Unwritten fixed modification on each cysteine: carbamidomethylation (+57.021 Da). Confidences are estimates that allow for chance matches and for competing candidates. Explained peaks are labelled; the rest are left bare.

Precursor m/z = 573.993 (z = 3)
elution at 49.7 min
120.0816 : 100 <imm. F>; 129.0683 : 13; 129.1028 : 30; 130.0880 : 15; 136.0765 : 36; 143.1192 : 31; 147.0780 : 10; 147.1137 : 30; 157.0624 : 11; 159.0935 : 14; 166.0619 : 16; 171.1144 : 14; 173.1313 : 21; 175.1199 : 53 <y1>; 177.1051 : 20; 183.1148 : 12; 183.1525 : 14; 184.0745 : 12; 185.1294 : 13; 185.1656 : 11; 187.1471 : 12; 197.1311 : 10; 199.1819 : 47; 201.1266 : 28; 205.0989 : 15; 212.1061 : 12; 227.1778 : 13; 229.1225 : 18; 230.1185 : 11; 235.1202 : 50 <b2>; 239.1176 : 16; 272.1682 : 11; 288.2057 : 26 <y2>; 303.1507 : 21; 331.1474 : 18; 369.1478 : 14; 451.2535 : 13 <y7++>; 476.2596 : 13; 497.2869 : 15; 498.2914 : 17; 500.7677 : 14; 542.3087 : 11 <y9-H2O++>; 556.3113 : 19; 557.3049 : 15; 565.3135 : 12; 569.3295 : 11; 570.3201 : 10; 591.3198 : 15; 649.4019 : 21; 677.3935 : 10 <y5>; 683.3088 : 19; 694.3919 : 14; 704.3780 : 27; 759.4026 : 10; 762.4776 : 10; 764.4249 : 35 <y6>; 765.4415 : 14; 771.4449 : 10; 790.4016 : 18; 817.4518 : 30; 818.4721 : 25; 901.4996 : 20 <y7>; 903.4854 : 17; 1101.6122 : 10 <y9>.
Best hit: PHVATLSLHSLFELR - 99%
Modifications: none; Source protein: Electrogenic sodium bicarbonate cotransporter 1 (SLC4A4, Q9Y6R1); Taxon: Homo sapiens; Stretches of unproven order: P1-H2, V3-L6, S7-L8, L11-E13

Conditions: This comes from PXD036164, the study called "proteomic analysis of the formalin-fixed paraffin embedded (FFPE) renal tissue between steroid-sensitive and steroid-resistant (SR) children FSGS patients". Sampled organism(s): Homo sapiens. Conditions of this sample: material: kidney biopsy, formalin-fixed paraffin-embedded; clinical group: focal segmental glomerulosclerosis (children). Proteins were proteolysed with trypsin. Spectra from Q Exactive HF, fragmentation method HCD.